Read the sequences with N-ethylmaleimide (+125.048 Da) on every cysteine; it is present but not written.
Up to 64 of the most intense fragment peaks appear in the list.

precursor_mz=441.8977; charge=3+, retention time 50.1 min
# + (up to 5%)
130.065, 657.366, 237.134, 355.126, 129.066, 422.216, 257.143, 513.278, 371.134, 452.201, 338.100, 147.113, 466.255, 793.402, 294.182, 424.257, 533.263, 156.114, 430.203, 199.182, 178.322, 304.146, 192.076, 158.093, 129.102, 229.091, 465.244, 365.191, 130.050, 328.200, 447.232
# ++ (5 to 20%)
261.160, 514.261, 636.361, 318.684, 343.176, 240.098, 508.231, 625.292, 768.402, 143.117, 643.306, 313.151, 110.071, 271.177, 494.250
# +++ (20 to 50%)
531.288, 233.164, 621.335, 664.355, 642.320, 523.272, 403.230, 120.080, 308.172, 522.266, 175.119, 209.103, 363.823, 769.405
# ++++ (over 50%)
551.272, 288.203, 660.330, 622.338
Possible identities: {"AHVWGIEQDLR": 0.99}
Elemental formula: C59H90N18O17 | Precursor mass error: -1.4 ppm | Matched intensity: 57% | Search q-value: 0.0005 | Measured neutral mass: 1322.671 Da
Assignments:
- immonium H, 110.07
- y1-NH3, 158.09
- y1, 175.12
- b2, 209.10
- internal-HV, 237.13
- y4-H2O 2+, 257.14
- y2-NH3, 271.18
- y2, 288.20
- b3, 308.17
- internal-VWG, 343.18
- y3, 403.23
- a4, 466.26
- b4, 494.25
- y4-H2O, 513.28
- y4-NH3, 514.26
- y4, 531.29
- b5-H2O, 533.26
- b5, 551.27
- a6, 636.36
- y5-H2O, 642.32
- y5-NH3, 643.31
- y5, 660.33
- b6, 664.36
- b7, 793.40

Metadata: Species in the dataset: Yarrowia lipolytica and Rhodotorula toruloides. Digestion enzyme: trypsin. The fragmentation method was HCD.